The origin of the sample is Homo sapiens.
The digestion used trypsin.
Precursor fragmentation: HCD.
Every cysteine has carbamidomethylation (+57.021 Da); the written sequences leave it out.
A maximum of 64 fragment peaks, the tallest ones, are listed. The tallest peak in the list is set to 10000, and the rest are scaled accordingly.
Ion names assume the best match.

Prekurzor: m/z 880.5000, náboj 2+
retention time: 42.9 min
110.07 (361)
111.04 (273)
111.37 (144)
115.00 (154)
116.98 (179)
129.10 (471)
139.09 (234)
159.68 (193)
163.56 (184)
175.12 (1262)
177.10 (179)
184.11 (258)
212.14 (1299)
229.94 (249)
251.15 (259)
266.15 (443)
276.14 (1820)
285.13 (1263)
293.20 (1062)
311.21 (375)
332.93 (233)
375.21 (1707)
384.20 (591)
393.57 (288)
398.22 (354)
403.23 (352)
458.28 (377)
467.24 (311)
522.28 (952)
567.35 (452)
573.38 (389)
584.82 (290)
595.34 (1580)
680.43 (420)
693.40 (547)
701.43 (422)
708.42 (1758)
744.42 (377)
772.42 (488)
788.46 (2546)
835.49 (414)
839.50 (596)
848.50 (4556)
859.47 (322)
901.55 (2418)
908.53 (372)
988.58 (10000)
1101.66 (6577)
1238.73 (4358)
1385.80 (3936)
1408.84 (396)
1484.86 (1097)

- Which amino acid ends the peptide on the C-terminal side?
  R = arginine.

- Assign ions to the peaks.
  110.07 imm. H; 175.12 y1; 212.14 b2-CH4SO; 251.15 int HL; 276.14 b2; 285.13 int FH; 311.21 b3-CH4SO; 375.21 b3; 384.20 int VFH; 398.22 int FHL; 458.28 b4-CH4SO; 522.28 b4; 573.38 y5; 595.34 b5-CH4SO; 693.40 y12^2+; 701.43 y6; 708.42 b6-CH4SO; 744.42 a6; 772.42 b6; 788.46 y7; 848.50 parent-CH4SO^2+; 901.55 y8; 988.58 y9; 1101.66 y10; 1238.73 y11; 1385.80 y12; 1484.86 y13

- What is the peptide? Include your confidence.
  M(ox)KVFHLSLSQSVVLR, probability 99%

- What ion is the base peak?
  At m/z 988.58 the ion is y9, which denotes the last 9 residues (SLSQSVVLR), charge 1+.

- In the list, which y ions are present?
  y1, y5, y6, y7, y8, y9, y10, y11, y12 and y13.

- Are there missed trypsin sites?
  Count: 1. Location: after K2.